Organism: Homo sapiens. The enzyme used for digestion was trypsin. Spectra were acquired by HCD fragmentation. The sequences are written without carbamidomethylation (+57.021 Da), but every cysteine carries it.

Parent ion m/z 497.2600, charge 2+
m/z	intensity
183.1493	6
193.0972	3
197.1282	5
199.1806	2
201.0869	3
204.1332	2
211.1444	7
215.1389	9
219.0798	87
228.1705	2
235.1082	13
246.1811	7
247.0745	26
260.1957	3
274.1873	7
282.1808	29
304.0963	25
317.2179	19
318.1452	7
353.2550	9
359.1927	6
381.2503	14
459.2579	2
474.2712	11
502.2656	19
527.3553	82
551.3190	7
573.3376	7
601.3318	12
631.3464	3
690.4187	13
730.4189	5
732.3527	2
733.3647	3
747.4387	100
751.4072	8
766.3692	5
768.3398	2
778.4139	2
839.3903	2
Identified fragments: {"y2 +VK": 246.1811, "y3 +A": 317.2179, "y5 +PL": 527.3553, "y6 +Y": 690.4187, "y7 +G": 747.4387, "b2 +DM": 247.0745, "b3 +G": 304.0963, "y2-H2O": 228.1705, "y7-NH3": 730.4189, "a2": 219.0798, "int. PL-CO": 183.1493, "int. PL": 211.1444, "int. PLA": 282.1808, "int. GYP": 318.1452, "int. PLAV": 381.2503}
Candidates, best first:
1. DMGYPLAVK | 99%
PTMs: none | Monoisotopic mass: 992.5001 Da | Intensity explained: 74% | Protein match: Ubiquitin carboxyl-terminal hydrolase 13 (USP13, Q92995) | Residues: 251-259 | Taxon: Homo sapiens | Observed mass: 992.505 Da